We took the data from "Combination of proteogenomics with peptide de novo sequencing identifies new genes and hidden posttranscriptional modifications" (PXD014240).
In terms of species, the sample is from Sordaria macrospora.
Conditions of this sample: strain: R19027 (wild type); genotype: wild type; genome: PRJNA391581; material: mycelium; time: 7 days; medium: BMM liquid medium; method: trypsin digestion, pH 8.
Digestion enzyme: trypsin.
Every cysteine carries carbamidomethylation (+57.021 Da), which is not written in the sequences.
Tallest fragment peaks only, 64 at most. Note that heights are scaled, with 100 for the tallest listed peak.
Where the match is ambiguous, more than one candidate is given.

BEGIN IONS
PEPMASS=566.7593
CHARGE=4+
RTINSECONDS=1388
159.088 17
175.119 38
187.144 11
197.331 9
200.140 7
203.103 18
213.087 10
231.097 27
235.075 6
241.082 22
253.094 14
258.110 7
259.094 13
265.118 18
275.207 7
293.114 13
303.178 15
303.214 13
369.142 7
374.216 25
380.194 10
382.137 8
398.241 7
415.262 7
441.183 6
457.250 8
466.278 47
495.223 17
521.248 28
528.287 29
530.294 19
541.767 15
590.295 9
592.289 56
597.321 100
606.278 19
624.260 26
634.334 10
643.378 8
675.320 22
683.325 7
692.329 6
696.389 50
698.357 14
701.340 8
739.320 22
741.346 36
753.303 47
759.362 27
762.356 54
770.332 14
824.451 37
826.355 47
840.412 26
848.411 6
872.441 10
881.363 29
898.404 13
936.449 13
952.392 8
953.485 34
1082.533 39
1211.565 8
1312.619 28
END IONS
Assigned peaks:
175.12  y1
303.21  y2
466.28  y3
597.32  y4
696.39  y5
824.45  y6
953.49  y7
1082.53  y8
541.77  y8^2+
1211.57  y9
606.28  y9^2+
1312.62  y10
692.33  y11^2+
380.19  b3
495.22  b4
624.26  b5
753.30  b6
881.36  b7
441.18  b7^2+
952.39  b8
936.45  y7-17
683.33  y11-18^2+
203.10  internal-TE-28
213.09  internal-TE-18
231.10  internal-TE
241.08  internal-EE-18
253.09  internal-HD
258.11  internal-EQ
259.09  internal-EE
382.14  internal-EHD
Proposed peptide: LEHDEEQATEEEQVMYKR, 99%
Mods: none
Elemental formula: C94H146N26O37S
Calculated mass: 2263.0063 Da
Precursor error: +0.8 ppm
Bonds covered: 15 of 17
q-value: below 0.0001
Measured neutral mass: 2263.008 Da
Another precursor seems to contribute: AKDGAGSATLSM(+15.99)AM(+15.99)AGAR, charge 3, m/z 566.60; its peaks: b2 200.14, y3 303.18, y4 374.22, y5 521.25, y6 592.29, y7 739.32, b9 759.36, y8 826.36, b10 872.44